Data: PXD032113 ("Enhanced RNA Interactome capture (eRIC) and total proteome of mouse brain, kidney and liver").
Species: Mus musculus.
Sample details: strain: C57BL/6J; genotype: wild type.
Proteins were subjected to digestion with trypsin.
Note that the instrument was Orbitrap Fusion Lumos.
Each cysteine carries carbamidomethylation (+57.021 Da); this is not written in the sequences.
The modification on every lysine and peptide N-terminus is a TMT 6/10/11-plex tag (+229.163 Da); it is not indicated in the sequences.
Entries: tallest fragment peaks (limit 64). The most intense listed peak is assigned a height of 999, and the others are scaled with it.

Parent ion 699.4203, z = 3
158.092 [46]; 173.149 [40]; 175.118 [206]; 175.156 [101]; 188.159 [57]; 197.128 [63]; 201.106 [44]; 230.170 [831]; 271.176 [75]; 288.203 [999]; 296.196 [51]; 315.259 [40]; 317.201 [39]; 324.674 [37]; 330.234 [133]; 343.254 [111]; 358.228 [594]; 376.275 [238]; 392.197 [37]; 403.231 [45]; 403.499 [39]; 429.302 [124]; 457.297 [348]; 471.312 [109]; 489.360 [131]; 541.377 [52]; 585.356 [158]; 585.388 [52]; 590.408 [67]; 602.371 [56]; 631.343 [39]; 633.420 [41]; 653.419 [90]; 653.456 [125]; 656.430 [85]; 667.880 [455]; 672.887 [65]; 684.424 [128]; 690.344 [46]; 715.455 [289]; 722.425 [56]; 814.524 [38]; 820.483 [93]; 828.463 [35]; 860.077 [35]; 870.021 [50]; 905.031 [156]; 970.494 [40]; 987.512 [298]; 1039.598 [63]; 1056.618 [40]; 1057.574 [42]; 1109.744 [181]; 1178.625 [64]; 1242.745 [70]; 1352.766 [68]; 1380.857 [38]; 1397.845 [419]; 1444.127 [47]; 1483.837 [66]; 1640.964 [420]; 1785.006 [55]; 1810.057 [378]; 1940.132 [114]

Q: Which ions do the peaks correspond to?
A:
  175.118 y1
  288.203 y2
  403.231 y3
  690.344 y6
  987.512 y9
  672.887 y10²⁺
  722.425 y11²⁺
  820.483 y13²⁺
  870.021 y14²⁺
  358.228 b1
  457.297 b2
  653.419 b4
  1109.744 b6
  905.031 b13²⁺
  158.092 y1-NH3
  271.176 y2-NH3
  970.494 y9-NH3
  330.234 a1
  429.302 a2
  296.196 int. VPV
  653.456 int. PVVK
  230.170 whole tag

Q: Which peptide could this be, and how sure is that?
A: QVPVVKPSLGTEDLR
Probability correct: 99%

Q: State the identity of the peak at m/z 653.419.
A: Assignment for m/z 653.419: b4, i.e. the first 4 residues (QVPV), charge 1+.

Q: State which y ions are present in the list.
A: y1, y2, y3, y6, y9, y10, y11, y13 and y14.

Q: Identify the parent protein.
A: Dystonin (Dst, Q91ZU6), residues 4325 to 4339.